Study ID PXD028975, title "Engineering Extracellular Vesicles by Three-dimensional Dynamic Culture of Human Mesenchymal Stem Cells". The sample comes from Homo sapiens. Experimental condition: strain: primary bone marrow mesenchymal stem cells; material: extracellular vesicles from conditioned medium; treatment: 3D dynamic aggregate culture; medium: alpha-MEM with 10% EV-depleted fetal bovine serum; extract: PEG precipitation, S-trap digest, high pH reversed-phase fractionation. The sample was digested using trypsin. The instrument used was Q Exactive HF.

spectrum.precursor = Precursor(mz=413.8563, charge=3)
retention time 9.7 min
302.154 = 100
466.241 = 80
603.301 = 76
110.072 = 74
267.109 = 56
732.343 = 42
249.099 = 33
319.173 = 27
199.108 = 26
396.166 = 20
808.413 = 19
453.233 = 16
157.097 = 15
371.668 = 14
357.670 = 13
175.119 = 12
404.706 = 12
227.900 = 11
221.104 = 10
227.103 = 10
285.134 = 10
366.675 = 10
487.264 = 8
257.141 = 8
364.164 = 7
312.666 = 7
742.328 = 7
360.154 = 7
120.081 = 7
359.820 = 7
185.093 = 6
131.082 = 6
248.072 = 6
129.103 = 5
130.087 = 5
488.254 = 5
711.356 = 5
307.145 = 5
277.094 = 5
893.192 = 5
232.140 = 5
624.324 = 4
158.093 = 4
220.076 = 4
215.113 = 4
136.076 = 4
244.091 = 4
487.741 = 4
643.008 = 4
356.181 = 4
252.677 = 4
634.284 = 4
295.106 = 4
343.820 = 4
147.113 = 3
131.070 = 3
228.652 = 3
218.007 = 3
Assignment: SC(+57.02)SPPSHGAPSR
Probability: 0.99
Formula: C49H78N18O18S | Calculated monoisotopic mass: 1238.5462 Da | Precursor mass error: +0.7 ppm | Share of listed intensity explained: 21% | Backbone bonds with an ion: 7 of 11 | Species: Homo sapiens | Order not shown by the fragments: S1-C2, G8-S11
Fragment annotation: 110.07 imm(H), 808.41 y8, 453.23 y9++, 175.12 y1, 404.71 y8++, 487.26 y5, 312.67 y6++, 248.07 b2, 711.36 y7, 624.32 y6, 158.09 y1-NH3, 220.08 a2, 487.74 y10-H2O++, 356.18 y7++